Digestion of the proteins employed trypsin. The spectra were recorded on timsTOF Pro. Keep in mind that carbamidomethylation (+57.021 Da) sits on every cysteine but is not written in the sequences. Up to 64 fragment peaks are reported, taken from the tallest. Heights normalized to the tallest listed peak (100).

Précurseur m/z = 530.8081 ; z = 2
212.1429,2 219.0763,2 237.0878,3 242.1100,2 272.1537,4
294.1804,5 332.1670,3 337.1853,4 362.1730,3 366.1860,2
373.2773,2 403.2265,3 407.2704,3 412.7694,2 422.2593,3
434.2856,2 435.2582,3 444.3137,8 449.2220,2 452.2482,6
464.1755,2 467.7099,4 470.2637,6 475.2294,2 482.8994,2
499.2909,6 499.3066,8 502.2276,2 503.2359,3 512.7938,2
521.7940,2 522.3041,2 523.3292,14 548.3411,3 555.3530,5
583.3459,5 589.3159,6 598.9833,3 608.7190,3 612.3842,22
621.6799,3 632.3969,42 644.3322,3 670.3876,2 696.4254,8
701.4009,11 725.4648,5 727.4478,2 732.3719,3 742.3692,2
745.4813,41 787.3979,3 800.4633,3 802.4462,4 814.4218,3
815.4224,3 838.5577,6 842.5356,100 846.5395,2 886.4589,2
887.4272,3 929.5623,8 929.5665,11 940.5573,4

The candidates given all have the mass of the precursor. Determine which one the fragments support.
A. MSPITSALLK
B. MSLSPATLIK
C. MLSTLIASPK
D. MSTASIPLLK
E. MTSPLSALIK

A = MSPITSALLK.

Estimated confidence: 99%
Labelled peaks:
y3: 373.2773
y4: 444.3137
y6: 632.3969
y7: 745.4813
y8: 842.5356
y9: 929.5665
b2: 219.0763
y8-H2O++: 412.7694
parent-H2O++: 521.7940
PITSA internal: 470.2637
PITSAL internal: 583.3459